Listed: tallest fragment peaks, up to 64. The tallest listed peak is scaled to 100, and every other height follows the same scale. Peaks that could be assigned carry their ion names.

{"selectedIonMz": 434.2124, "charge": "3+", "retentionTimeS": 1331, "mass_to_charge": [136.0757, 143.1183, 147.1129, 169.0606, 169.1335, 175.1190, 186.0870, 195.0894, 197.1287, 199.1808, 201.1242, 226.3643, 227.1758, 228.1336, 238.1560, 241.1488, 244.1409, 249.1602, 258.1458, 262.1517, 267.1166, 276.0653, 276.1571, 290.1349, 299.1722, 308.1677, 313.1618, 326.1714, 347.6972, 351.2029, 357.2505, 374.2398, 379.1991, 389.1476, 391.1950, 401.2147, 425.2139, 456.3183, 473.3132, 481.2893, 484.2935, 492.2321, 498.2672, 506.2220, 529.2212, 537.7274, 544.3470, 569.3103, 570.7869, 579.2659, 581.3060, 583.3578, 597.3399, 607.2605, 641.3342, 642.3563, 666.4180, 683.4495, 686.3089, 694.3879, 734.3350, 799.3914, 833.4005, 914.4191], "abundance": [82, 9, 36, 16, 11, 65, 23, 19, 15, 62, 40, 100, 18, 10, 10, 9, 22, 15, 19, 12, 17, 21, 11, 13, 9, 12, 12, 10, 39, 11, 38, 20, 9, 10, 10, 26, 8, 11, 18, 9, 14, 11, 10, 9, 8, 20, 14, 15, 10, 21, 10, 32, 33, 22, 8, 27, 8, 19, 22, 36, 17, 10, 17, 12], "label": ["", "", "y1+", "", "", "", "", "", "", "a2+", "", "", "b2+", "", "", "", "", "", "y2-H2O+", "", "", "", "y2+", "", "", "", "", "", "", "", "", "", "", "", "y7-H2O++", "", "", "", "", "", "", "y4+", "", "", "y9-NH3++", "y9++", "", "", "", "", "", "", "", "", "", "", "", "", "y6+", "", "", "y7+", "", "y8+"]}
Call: LLC[+57.0215]DIGHSEEK (99%)
Elemental formula: C54H89N15O20S; Error: +1.9 ppm; Matched intensity: 18%; Cleavages seen: 7 of 10; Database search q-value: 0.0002; Precursor neutral mass: 1299.615 Da; Order taken from the database: G6-H7, S8-E9

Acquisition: Species: Homo sapiens. The study tests whether a molecular glue-based PROTAC (CV2a), linking a 14-3-3/ERα stabilizer to a VHL ligand, stabilizes the 14-3-3/ERα complex in cells. MCF7 cells were treated with vehicle (DMSO) or 10 µM CV2a for 6 or 24 h, and endogenous 14-3-3 was immunoprecipitated and its interactors were profiled by label-free LC-MS/MS. Digestion was done with trypsin. For these measurements the instrument was Orbitrap Exploris 480 and fragmentation was done by HCD.